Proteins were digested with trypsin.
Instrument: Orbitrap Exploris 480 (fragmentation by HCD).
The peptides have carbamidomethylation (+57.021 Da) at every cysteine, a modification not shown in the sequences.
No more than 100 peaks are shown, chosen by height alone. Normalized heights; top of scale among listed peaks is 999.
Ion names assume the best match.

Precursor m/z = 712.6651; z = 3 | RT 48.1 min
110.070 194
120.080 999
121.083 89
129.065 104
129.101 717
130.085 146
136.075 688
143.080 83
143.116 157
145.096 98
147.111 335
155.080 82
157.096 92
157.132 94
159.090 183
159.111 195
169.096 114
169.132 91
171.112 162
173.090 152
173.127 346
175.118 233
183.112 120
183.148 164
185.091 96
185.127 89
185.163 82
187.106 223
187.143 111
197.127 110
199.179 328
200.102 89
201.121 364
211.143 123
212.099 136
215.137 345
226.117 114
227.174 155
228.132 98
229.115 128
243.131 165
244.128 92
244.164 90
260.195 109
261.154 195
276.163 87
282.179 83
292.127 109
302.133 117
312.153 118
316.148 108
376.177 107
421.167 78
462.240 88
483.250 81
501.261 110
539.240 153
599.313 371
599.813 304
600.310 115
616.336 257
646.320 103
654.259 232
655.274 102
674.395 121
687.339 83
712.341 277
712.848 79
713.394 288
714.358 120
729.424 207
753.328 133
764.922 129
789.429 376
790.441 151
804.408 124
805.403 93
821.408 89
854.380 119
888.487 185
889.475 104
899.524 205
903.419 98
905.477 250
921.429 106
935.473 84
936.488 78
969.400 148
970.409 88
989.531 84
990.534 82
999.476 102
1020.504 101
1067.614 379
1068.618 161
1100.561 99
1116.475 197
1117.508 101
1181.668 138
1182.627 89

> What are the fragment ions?
120.080 → Imm-F
121.083 → Imm-F isotope
129.101 → y1-H2O
130.085 → y1-NH3
136.075 → Imm-Y
145.096 → a2
147.111 → y1
155.080 → b2-H2O
173.090 → b2
212.099 → b3-H2O
244.128 → y2-NH3
261.154 → y2
316.148 → internal DTV
376.177 → y3
421.167 → internal YQE
483.250 → b6-H2O
501.261 → b6
539.240 → y4
646.320 → b7-H2O
654.259 → y5
753.328 → y6
854.380 → y7
903.419 → y15 2+
921.429 → b9
969.400 → y8
970.409 → y8 isotope
1020.504 → b10
1116.475 → y9

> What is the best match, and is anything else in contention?
ATGTGIYQEVFDTVDYDNK
Probability correct: 0.99

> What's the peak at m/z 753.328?
m/z 753.328: y6, the last 6 residues (VDYDNK), charge 1+.

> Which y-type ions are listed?
y1, y2, y3, y4, y5, y6, y7, y8, y9 and y15.

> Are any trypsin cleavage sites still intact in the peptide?
Count: 0.